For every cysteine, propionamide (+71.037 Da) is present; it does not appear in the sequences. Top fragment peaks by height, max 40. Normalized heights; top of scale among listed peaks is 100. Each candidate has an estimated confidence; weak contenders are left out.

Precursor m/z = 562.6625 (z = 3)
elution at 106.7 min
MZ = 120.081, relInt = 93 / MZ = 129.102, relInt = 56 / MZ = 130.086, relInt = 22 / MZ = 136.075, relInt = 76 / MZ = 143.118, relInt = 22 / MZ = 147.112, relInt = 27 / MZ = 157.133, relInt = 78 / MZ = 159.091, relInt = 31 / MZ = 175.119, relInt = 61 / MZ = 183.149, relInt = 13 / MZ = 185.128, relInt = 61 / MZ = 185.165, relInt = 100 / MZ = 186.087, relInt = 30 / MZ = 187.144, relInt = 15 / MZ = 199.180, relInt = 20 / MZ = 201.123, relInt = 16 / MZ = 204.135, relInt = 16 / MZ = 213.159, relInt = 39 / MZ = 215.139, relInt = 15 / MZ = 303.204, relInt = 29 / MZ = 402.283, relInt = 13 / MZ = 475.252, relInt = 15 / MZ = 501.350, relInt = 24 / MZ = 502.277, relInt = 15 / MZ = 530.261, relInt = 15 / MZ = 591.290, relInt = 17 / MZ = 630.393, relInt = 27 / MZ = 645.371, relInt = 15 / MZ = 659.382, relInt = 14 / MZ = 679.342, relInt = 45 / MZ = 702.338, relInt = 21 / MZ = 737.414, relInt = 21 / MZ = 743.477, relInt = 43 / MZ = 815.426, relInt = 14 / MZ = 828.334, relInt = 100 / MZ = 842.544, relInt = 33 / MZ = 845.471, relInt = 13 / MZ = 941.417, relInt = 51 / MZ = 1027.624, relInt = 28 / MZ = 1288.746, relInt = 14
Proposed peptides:
- VLGQGGFGQVLEVVKR (confidence 99%)
Precursor error: +1.9 ppm; Intensity explained: 37%; Backbone bonds with an ion: 9 of 15; Source protein: cGMP-dependent protein kinase (PANT1444_LOCUS8596, A0A7S0HLR9); Location: 670-685; Measured neutral mass: 1684.966 Da
Annotated peaks:
- 175.119: y1
- 402.283: y3
- 501.350: y4
- 630.393: y5
- 743.477: y6
- 842.544: y7
- 1027.624: y9
- 1288.746: y12
- 737.414: y14^2+
- 213.159: b2
- 185.165: a2
- 120.081: imm(F)

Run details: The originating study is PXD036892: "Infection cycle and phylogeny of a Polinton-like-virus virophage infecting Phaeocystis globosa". Conditions of this sample: method: Q Exactive HF. Proteins were cut into peptides with trypsin. Ion dissociation was performed by HCD.